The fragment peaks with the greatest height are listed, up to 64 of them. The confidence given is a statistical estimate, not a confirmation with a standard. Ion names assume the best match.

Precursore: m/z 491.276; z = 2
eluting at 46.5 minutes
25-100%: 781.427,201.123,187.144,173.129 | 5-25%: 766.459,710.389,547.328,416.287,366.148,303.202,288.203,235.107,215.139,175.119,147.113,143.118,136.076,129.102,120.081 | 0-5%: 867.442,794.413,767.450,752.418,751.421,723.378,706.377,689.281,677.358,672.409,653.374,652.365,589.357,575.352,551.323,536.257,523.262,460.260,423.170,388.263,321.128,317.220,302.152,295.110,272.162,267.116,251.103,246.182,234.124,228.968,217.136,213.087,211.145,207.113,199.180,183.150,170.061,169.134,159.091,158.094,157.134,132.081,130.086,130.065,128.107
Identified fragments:
y1 +K: 147.113
y2 +V: 246.182
y3 +G: 303.202
y4 +I: 416.287
y5 +M: 547.328
y6 +Y: 710.389
y7 +A: 781.427
b2 +SL: 201.123
b3 +A: 272.162
y1-H2O: 129.102
y1-NH3: 130.086
a2: 173.129
internal AY-CO: 207.113
internal AY: 235.107
internal YM-CO: 267.116
internal YM: 295.110
internal MIG: 302.152
internal AYM: 366.148
imm(Y): 136.076
Interpretation: SLAYMIGVK
Confidence: 0.99
Alternative assignments: none in contention
Modifications: none | Chemical formula: C45H76N10O12S | Calculated mass: 980.5365 Da | Explained intensity: 63% | Bond coverage: 7 of 8 | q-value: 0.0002 | Neutral mass: 980.537 Da | Residues whose order the peaks leave open: S1-L2

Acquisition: Sample details: organism: Metallosphaera javensis; material: whole cells; treatment: none (host monoculture). Enzymatic digestion was performed using trypsin. Instrument: Orbitrap Exploris 480; fragmentation: HCD.